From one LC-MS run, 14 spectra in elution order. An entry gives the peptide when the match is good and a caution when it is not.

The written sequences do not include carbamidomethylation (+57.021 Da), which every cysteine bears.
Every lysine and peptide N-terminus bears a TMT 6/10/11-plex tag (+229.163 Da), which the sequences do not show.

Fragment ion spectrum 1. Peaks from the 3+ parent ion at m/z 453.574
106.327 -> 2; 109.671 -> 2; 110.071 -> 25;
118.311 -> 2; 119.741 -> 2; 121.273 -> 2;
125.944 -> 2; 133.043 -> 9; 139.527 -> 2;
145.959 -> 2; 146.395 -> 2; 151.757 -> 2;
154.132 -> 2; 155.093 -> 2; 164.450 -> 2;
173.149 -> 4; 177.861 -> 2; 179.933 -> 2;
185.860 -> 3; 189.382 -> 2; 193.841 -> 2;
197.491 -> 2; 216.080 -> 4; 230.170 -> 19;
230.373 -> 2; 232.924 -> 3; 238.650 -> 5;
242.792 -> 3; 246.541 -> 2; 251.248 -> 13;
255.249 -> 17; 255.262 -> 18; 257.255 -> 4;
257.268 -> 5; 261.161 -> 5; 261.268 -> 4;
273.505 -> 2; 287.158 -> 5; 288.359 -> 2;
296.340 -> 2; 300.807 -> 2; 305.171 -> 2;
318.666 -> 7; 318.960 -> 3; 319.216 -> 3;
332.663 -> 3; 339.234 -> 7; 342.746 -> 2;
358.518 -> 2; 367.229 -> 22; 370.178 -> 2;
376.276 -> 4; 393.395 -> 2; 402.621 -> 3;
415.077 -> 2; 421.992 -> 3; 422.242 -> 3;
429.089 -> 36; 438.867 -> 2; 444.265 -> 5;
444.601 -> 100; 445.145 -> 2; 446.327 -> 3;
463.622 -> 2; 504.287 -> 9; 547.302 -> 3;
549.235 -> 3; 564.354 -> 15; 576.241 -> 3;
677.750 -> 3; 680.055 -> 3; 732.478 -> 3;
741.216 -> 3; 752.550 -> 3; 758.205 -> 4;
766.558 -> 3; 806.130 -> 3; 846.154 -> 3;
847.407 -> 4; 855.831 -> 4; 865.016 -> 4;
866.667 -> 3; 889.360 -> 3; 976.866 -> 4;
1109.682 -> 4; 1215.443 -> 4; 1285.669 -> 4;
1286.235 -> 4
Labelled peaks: 110.071 = Imm-H, 133.043 = Imm-C(cam), 230.170 = cleaved tag, 332.663 = b3++, 339.234 = a1, 367.229 = b1, 376.276 = y1, 504.287 = b2, 564.354 = y3
Likeliest peptide: HHCMSTK, tentative, 40%; else something else, tentative, 60%

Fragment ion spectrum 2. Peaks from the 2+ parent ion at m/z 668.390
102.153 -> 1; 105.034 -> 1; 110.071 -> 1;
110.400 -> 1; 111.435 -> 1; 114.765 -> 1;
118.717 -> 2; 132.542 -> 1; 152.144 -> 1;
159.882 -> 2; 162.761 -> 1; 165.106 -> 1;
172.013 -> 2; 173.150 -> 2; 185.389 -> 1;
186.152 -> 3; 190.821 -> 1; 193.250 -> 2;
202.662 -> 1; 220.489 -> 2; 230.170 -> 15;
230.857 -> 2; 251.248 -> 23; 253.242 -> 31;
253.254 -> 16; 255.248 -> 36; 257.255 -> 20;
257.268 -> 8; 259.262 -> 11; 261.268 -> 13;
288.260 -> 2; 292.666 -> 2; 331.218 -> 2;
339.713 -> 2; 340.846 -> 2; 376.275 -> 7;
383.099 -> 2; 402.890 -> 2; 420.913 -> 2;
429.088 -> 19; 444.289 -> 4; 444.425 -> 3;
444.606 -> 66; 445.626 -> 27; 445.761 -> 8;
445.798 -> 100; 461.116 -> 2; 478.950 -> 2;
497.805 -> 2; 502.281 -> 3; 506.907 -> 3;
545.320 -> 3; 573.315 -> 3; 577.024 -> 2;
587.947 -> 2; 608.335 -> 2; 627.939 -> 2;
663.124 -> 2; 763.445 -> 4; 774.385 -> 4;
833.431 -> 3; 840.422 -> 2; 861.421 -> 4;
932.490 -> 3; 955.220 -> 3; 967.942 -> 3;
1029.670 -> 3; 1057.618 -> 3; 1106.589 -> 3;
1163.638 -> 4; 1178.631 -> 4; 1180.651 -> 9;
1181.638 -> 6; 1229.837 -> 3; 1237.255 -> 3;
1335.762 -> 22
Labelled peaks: 230.170 = cleaved tag, 331.218 = b1, 376.275 = y1, 502.281 = b4, 545.320 = a5, 573.315 = b5, 763.445 = y6, 774.385 = b8, 833.431 = a9, 861.421 = b9, 1335.762 = precursor
Likeliest peptide: TGGGAGSGSVK, tentative, 45%; else something else, tentative, 55%

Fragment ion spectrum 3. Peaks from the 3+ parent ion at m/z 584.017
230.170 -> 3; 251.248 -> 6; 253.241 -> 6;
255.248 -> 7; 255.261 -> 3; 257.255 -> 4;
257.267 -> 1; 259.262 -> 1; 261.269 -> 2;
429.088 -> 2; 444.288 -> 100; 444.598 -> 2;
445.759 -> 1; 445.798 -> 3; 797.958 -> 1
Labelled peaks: 230.170 = cleaved tag
Likeliest peptide: TSDKNPTATK, tentative, 60%; else something else, tentative, 40%

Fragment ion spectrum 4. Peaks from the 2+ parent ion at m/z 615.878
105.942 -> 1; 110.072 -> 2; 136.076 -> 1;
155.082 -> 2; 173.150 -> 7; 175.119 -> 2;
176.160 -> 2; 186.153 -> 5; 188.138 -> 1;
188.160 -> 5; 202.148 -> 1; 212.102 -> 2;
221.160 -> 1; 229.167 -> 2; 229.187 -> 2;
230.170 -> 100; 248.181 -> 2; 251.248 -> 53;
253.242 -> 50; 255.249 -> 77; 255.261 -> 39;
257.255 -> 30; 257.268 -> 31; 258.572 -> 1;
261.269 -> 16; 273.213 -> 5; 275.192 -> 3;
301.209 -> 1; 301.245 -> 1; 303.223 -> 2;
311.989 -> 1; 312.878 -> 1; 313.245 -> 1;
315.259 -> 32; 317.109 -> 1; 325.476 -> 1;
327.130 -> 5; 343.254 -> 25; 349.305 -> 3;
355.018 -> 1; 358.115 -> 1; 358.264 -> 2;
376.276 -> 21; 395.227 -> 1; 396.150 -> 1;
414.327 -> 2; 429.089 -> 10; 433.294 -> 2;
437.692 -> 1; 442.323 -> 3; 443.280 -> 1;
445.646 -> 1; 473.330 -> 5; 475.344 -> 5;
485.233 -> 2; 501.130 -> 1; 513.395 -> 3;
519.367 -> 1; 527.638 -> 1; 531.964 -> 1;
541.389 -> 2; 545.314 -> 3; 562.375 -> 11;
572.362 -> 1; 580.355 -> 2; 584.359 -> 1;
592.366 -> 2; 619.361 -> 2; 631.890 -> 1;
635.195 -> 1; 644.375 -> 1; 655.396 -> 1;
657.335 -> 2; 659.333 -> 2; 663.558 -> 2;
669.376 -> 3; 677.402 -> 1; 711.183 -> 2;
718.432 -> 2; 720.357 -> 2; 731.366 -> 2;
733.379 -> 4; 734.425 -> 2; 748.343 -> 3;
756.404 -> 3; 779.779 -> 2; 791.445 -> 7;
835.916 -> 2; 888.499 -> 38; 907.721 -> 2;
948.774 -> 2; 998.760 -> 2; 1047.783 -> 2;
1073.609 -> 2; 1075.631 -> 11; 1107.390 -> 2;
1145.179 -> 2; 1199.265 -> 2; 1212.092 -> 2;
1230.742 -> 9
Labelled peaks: 212.102 = internal PGG, 230.170 = cleaved tag, 315.259 = a1, 317.109 = internal GGDS, 327.130 = internal PGGD, 343.254 = b1, 358.264 = y1-H2O, 376.276 = y1, 475.344 = y2, 562.375 = y3, 669.376 = b5, 677.402 = y4, 734.425 = y5, 756.404 = b6, 791.445 = y6, 888.499 = y7, 1230.742 = precursor
Likeliest peptide: LPGGDSVK, fairly confident, 95%
Bonds covered: 7 of 7

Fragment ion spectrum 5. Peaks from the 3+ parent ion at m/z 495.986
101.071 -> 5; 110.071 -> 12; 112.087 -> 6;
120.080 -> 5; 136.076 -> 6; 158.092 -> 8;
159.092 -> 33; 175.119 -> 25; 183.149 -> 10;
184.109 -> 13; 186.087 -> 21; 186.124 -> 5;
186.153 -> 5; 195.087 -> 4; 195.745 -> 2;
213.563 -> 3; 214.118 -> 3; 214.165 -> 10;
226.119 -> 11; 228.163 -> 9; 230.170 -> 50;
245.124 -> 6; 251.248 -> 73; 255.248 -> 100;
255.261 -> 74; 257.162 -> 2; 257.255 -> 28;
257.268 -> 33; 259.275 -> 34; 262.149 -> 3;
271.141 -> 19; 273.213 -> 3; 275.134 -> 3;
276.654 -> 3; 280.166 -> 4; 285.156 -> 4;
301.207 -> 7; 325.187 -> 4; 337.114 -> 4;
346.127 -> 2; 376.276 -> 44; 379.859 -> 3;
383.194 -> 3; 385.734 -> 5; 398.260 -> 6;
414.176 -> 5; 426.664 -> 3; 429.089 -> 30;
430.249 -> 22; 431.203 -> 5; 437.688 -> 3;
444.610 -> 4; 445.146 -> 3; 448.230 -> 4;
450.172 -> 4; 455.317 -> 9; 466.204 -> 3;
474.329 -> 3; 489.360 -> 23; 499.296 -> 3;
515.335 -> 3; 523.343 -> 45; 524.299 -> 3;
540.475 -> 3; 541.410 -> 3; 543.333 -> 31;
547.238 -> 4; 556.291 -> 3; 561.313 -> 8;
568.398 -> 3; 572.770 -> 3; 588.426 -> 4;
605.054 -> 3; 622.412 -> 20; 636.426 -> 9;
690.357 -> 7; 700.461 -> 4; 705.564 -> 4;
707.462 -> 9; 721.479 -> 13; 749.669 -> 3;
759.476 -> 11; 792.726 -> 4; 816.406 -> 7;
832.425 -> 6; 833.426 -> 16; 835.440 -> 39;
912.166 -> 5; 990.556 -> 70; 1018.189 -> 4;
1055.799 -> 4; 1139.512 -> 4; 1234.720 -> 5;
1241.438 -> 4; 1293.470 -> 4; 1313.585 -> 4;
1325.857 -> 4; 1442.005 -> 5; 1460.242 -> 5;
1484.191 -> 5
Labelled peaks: -
Likeliest peptide: unknown

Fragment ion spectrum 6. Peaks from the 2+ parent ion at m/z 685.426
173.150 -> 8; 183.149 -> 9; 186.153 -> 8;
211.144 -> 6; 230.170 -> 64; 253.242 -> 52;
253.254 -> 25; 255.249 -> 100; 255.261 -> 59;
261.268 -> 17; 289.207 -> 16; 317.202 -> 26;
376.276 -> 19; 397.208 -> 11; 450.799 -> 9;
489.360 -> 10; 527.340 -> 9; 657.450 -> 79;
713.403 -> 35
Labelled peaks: 230.170 = cleaved tag, 289.207 = a1, 317.202 = b1, 376.276 = y1, 397.208 = internal PLAD, 489.360 = y2, 527.340 = b3, 657.450 = y4, 713.403 = b5
Likeliest peptide: SPLADPALK, fairly confident, 85%; else something else, doubtful, 15%
Bonds covered: 5 of 8

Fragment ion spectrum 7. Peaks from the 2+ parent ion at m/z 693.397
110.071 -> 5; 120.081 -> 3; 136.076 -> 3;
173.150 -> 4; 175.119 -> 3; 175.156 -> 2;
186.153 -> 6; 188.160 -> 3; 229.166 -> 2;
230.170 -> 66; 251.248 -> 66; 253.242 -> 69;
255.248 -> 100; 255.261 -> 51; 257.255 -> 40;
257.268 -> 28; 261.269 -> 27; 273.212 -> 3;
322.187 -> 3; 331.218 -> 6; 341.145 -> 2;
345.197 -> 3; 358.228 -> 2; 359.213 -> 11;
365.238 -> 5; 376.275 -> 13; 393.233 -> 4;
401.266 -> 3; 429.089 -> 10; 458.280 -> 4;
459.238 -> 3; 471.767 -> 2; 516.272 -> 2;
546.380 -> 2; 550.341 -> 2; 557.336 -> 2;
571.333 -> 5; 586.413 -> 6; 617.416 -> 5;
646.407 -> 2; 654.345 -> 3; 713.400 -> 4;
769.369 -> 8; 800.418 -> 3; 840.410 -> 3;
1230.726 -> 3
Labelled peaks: 120.081 = Imm-F, 136.076 = Imm-Y, 230.170 = cleaved tag, 365.238 = a1, 376.275 = y1, 393.233 = b1, 546.380 = y3, 617.416 = y4, 654.345 = b3, 769.369 = b4, 840.410 = b5
Likeliest peptide: YFNDAGLK, leaning, 75%; else something else, doubtful, 25%

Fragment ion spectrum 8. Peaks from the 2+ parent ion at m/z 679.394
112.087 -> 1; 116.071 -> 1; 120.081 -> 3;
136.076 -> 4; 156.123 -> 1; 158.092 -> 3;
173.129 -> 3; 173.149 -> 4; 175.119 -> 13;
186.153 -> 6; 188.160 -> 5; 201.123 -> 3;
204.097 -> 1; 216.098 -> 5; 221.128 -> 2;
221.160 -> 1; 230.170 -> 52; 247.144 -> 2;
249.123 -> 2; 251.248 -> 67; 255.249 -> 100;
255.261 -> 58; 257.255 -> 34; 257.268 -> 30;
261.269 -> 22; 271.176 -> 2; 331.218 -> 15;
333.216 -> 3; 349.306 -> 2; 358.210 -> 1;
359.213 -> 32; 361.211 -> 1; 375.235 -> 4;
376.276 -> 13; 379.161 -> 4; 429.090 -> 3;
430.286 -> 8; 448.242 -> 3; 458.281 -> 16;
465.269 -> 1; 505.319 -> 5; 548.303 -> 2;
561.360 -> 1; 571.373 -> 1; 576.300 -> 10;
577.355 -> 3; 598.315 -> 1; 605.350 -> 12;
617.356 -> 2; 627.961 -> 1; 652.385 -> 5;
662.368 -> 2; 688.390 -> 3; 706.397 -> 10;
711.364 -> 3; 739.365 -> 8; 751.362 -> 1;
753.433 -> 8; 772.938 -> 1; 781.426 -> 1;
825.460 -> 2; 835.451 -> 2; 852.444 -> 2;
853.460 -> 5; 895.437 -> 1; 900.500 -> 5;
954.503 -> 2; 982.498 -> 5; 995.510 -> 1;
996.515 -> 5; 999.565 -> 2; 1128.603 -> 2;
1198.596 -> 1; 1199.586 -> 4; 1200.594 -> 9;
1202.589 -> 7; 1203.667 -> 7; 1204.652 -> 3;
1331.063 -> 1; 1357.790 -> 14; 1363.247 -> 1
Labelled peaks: 120.081 = Imm-F, 230.170 = cleaved tag, 331.218 = a1, 359.213 = b1, 376.276 = y1, 430.286 = a2, 458.281 = b2, 505.319 = y2, 577.355 = a3, 605.350 = b3, 652.385 = y3, 688.390 = b4-H2O, 706.397 = b4, 753.433 = y4, 835.451 = b5-H2O, 853.460 = b5, 900.500 = y5, 982.498 = b6, 999.565 = y6
Likeliest peptide: EVFTFEK, fairly confident, 90%
Bonds covered: 6 of 6

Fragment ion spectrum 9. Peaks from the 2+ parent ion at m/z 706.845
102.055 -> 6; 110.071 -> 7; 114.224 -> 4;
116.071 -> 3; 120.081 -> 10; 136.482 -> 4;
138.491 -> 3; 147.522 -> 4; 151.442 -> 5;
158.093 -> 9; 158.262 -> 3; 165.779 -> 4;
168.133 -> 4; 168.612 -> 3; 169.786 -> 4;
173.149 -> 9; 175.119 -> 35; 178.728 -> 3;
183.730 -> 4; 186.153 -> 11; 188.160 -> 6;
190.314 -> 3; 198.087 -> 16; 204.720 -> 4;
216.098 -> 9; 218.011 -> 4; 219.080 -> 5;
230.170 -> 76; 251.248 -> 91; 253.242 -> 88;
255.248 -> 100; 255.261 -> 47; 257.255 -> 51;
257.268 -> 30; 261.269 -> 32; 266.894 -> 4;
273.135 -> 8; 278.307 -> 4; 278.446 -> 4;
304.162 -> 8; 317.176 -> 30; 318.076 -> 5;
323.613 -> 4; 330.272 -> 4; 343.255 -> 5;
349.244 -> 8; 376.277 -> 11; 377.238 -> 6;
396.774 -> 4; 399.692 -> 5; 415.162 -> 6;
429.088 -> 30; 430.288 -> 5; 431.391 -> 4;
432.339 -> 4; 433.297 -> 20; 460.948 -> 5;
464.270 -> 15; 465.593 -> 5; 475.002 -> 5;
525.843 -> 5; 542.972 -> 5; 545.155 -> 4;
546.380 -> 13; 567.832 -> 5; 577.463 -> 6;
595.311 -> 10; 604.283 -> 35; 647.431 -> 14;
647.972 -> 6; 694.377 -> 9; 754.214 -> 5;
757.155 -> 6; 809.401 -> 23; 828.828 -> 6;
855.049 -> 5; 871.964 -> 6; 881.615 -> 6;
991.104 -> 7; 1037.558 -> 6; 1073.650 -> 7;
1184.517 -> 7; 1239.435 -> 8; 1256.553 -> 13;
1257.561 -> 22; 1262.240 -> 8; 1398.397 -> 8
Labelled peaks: -
Likeliest peptide: no confident match

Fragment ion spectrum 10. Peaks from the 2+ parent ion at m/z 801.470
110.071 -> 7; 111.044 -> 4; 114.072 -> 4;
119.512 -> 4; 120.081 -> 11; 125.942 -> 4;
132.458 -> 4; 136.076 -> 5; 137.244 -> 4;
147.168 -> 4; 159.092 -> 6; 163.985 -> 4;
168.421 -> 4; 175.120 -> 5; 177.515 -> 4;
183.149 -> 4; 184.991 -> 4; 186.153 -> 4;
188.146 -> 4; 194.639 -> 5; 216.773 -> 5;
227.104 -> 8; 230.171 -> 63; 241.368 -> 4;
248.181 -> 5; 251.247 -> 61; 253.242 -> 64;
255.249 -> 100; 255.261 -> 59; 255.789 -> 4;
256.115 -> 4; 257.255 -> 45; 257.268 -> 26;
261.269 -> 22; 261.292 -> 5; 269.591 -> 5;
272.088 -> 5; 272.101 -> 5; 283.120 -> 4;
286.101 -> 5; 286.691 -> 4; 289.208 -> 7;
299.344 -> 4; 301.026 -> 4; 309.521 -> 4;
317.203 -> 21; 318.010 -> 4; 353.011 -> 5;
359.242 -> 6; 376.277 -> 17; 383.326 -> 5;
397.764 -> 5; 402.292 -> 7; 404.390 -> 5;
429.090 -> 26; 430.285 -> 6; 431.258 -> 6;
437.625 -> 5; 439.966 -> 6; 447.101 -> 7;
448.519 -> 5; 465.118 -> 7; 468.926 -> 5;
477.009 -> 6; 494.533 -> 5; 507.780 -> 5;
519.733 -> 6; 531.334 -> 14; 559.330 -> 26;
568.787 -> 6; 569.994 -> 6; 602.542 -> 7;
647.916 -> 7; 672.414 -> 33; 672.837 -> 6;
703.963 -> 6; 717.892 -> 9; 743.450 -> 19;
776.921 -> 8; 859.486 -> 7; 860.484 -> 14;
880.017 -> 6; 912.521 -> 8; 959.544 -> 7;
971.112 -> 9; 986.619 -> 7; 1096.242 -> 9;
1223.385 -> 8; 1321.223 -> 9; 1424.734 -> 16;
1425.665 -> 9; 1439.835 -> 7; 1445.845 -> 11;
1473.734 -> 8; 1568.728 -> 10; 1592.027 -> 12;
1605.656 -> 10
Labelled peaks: 159.092 = Imm-W, 230.171 = cleaved tag, 289.208 = a1, 317.203 = b1, 376.277 = y1, 402.292 = a2, 430.285 = b2, 531.334 = a3, 559.330 = b3, 672.414 = b4, 743.450 = b5, 859.486 = y5, 912.521 = y6-H2O
Likeliest peptide: SIELAPEWAK, leaning, 65%; else something else, doubtful, 35%

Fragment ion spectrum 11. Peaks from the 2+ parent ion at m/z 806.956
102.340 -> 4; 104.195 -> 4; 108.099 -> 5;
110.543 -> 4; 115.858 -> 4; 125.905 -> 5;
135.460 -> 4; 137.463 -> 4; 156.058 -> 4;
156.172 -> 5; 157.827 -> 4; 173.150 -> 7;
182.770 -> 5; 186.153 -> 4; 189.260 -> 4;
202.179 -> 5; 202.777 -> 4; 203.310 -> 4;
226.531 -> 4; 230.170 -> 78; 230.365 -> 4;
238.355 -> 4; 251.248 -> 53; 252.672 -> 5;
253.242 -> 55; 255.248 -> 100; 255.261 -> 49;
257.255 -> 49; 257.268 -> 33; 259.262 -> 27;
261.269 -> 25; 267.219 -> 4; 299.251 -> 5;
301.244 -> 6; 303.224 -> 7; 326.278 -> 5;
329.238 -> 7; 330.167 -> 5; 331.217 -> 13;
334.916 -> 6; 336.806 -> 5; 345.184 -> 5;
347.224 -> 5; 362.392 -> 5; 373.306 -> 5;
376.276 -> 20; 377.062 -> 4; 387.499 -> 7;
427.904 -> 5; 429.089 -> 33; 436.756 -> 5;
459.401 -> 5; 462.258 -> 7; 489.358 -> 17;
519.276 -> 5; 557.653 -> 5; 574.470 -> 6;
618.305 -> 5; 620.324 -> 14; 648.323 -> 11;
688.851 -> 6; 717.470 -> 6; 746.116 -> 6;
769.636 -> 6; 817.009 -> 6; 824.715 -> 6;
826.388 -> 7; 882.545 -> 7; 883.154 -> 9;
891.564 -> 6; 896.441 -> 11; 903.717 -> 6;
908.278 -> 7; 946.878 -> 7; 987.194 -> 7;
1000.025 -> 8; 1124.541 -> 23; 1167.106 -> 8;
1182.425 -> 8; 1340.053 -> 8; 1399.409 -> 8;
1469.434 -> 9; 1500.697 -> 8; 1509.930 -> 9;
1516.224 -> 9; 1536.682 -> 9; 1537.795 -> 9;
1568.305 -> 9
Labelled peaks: 230.170 = cleaved tag, 303.224 = a1, 331.217 = b1, 376.276 = y1, 462.258 = b2, 489.358 = y2, 519.276 = b3, 620.324 = a4, 648.323 = b4, 717.470 = y4, 896.441 = b6, 1124.541 = b8
Likeliest peptide: TMGEFTLDIK, fairly confident, 90%
Bonds covered: 7 of 9

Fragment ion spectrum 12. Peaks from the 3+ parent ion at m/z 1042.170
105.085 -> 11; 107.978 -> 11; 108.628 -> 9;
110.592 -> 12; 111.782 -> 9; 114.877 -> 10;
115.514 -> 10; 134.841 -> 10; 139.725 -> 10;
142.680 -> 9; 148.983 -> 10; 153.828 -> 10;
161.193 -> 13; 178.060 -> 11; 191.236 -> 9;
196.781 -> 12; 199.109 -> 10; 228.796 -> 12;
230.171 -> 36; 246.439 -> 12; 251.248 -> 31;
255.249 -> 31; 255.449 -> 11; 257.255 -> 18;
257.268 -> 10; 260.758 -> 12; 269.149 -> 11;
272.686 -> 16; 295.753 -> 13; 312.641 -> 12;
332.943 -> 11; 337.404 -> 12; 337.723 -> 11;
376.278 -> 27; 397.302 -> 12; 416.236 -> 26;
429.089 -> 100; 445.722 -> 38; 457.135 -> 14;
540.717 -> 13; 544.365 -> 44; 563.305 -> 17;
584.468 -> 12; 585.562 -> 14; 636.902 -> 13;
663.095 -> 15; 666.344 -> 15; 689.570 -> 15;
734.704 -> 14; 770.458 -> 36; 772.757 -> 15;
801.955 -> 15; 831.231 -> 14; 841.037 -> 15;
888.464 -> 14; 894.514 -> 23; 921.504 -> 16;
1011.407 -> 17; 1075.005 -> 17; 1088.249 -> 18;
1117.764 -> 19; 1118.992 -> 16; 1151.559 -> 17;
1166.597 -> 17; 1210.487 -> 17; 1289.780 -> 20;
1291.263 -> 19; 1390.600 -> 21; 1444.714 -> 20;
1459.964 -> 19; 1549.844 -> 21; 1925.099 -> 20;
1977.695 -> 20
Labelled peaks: 230.171 = cleaved tag, 272.686 = y3++, 376.278 = y1, 544.365 = y3, 770.458 = y5, 921.504 = b6
Likeliest peptide: VLYCGVCSLPTEYCEYMPEPAK, tentative, 55%; else something else, tentative, 45%

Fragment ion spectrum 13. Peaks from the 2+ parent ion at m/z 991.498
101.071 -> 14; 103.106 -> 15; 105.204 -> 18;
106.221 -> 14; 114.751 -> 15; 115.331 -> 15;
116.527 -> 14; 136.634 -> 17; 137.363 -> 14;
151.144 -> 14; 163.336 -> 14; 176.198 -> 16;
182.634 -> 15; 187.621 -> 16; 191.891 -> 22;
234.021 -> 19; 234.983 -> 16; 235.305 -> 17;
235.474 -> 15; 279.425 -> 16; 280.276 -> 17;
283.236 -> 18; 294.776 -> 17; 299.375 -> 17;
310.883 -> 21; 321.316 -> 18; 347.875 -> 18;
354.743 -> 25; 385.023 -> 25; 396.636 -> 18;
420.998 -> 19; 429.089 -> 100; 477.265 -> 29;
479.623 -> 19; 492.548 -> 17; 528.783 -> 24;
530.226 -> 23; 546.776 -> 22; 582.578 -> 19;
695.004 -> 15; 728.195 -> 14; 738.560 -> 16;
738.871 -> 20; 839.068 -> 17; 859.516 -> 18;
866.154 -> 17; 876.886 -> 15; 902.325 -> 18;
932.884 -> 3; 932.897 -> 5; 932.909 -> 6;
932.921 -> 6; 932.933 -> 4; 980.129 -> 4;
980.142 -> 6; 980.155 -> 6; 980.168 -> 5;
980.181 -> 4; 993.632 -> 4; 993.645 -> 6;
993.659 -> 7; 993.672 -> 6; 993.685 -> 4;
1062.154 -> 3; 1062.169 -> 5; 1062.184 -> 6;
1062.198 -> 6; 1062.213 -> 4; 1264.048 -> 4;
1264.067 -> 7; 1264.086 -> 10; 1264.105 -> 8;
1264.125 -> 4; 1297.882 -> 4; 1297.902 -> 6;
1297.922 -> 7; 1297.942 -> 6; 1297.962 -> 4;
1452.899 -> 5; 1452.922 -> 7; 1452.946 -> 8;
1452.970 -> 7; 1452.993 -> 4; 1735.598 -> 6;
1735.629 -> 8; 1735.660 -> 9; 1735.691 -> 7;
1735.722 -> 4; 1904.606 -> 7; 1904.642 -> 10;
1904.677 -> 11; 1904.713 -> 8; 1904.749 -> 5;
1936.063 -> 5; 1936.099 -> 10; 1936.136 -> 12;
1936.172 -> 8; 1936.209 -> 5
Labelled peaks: -
Likeliest peptide: none found

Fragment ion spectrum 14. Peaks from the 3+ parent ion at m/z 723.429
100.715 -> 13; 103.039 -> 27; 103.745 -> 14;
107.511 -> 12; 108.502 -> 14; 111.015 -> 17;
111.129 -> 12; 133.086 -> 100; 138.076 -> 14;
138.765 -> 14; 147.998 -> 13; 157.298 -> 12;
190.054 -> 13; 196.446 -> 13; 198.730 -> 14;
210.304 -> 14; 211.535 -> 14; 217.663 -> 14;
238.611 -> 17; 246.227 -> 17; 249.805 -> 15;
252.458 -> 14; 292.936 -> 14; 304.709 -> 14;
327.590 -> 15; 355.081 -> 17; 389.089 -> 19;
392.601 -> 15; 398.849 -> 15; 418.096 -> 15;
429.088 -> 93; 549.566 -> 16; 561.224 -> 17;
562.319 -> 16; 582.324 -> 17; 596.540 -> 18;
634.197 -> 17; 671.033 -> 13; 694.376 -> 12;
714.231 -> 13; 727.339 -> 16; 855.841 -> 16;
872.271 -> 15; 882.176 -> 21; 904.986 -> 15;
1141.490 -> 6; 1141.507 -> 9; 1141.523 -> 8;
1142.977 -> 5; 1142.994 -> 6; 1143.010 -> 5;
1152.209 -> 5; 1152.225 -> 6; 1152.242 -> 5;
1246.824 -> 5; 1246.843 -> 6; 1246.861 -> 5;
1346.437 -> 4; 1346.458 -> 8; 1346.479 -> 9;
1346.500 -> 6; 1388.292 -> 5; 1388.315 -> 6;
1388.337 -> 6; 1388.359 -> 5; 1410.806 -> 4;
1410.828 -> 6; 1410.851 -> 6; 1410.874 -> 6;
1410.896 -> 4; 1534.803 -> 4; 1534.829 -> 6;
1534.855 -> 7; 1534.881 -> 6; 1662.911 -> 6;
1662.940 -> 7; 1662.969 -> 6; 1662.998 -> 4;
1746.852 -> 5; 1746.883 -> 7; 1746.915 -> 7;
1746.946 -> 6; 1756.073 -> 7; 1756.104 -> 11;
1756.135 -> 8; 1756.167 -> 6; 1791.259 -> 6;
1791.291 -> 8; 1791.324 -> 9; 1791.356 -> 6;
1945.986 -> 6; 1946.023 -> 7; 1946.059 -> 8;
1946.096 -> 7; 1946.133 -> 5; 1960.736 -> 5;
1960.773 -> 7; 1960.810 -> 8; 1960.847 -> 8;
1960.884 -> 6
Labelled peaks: -
Likeliest peptide: not identified

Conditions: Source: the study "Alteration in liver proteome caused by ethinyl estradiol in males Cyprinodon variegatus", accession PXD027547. The sample under study is from Cyprinodon variegatus. Experimental condition: run type: fraction series; material: liver; sex: male; TMT mix: 5 ethinyl estradiol 100 ng/L pools and 5 solvent control (DMSO) pools; time: 7 days exposure. Proteolytic enzyme: trypsin. Instrument = LTQ Orbitrap Elite.